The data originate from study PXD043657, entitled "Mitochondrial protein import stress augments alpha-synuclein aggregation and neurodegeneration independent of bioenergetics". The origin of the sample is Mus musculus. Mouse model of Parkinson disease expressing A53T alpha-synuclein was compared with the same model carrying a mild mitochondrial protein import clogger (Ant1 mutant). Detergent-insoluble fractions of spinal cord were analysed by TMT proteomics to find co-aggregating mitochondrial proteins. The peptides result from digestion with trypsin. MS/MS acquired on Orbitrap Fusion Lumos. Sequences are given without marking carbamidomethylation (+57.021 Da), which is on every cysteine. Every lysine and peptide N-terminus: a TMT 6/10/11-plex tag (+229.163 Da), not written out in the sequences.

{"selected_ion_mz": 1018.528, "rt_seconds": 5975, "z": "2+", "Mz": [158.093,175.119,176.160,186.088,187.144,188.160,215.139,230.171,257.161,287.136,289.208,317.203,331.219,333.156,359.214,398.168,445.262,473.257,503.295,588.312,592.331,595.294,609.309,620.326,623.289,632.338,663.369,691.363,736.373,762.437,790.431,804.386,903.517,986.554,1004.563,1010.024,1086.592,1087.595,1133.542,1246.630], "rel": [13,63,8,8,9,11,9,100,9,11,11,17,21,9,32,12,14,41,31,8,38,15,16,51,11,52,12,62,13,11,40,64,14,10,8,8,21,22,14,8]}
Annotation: y1-NH3 = 158.093, y1 = 175.119, internal LT-CO = 187.144, internal LT = 215.139, whole tag = 230.171, y2-NH3 = 257.161, a1 = 331.219, internal NFA = 333.156, b1 = 359.214, a2 = 445.262, b2 = 473.257, y5 = 503.295, a3 = 592.331, b3 = 620.326, y6 = 632.338, a4 = 663.369, b4 = 691.363, a5 = 762.437, b5 = 790.431, y8 = 804.386, b6 = 903.517, b7-H2O = 986.554, b7 = 1004.563, precursor-NH3++ = 1010.024, y11 = 1133.542, y12 = 1246.630
Interpretation: ENFAVLTIDGDEASAVR
Confidence: 99%
Mods: only the fixed ones; Monoisotopic mass: 2035.0425 Da; Share of listed intensity explained: 80%; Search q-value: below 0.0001; From protein: Contactin-associated protein-like 2 (Cntnap2, Q9CPW0); Position in protein: 467-483; Neutral mass: 2035.041 Da